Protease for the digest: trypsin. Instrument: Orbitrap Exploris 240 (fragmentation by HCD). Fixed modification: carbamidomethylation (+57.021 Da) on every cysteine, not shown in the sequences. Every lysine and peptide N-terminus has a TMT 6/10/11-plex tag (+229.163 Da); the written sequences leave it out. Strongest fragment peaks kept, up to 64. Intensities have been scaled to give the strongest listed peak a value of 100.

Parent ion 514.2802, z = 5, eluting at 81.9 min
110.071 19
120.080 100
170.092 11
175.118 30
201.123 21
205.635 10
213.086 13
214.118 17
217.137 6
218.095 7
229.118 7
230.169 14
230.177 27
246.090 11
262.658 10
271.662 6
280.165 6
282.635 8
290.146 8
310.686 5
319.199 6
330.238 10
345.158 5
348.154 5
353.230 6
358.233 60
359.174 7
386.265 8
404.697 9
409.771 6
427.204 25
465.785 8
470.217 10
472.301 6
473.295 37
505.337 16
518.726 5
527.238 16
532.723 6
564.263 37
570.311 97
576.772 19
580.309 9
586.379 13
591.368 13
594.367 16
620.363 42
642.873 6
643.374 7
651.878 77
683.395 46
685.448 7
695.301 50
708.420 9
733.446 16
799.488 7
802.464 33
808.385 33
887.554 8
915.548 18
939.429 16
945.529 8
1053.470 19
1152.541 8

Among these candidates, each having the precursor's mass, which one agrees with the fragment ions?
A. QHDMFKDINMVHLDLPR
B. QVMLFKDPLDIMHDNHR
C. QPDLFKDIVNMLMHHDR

C, that is, QPDLFKDIVNMLMHHDR. In terms of matched b and y ions, the counts are 2 for A, 3 for B and 21 for C.

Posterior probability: 0.99
Fragment assignments:
m/z 175.118: y1 +R
m/z 290.146: y2 +D
m/z 427.204: y3 +H
m/z 564.263: y4 +H
m/z 282.635: y4²⁺
m/z 695.301: y5 +M
m/z 348.154: y5²⁺
m/z 808.385: y6 +L
m/z 404.697: y6²⁺
m/z 939.429: y7 +M
m/z 470.217: y7²⁺
m/z 1053.470: y8 +N
m/z 527.238: y8²⁺
m/z 1152.541: y9 +V
m/z 576.772: y9²⁺
m/z 358.233: b1 +Q
m/z 570.311: b3 +PD
m/z 683.395: b4 +L
m/z 594.367: b6²⁺ +FK
m/z 651.878: b7²⁺ +D
m/z 708.420: b8²⁺ +I
m/z 518.726: y8-NH3²⁺
m/z 642.873: b7-H2O²⁺
m/z 330.238: a1
m/z 201.123: int(DL-CO)
m/z 213.086: int(PD)
m/z 214.118: int(VN)
m/z 218.095: int(NM-CO)
m/z 229.118: int(DL)
m/z 246.090: int(NM)
m/z 345.158: int(VNM)
m/z 359.174: int(NML)
m/z 586.379: int(KDI)
m/z 620.363: int(FKD)
m/z 685.448: int(KDIV)
m/z 733.446: int(DLFK)
m/z 945.529: int(PDLFKD)
m/z 110.071: immonium H
m/z 120.080: immonium F
m/z 230.169: cleaved tag
m/z 643.374: b7-H2O²⁺ isotope